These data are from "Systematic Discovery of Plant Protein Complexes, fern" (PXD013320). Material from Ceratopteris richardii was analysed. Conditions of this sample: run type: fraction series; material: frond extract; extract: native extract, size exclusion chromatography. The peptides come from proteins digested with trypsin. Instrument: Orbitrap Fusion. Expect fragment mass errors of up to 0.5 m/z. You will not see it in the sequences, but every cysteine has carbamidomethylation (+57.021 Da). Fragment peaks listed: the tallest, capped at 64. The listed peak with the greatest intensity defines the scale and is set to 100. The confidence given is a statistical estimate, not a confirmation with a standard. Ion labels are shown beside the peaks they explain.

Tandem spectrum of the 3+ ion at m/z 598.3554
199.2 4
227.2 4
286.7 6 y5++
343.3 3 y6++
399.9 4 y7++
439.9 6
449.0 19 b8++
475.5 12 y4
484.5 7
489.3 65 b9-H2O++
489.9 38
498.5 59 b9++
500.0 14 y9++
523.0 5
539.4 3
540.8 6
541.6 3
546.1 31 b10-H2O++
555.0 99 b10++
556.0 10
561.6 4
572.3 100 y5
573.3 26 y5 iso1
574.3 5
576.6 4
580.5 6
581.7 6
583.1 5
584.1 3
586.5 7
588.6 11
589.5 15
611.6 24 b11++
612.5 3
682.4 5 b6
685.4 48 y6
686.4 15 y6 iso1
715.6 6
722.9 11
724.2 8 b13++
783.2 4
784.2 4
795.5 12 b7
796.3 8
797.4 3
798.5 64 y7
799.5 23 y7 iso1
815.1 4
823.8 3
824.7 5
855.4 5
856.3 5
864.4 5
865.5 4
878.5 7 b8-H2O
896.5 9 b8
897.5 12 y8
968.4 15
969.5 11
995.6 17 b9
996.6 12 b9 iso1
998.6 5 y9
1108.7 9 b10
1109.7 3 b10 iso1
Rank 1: AERPDLLTVILPQSLK [0.99]
PTMs: none; Formula: C81H141N21O24; Share of listed intensity explained: 74%; From protein: Uncharacterized protein (KP509_13G094200, A0A8T2TI35); Precursor neutral mass: 1792.044 Da; Order not shown by the fragments: A1-L6, S14-K16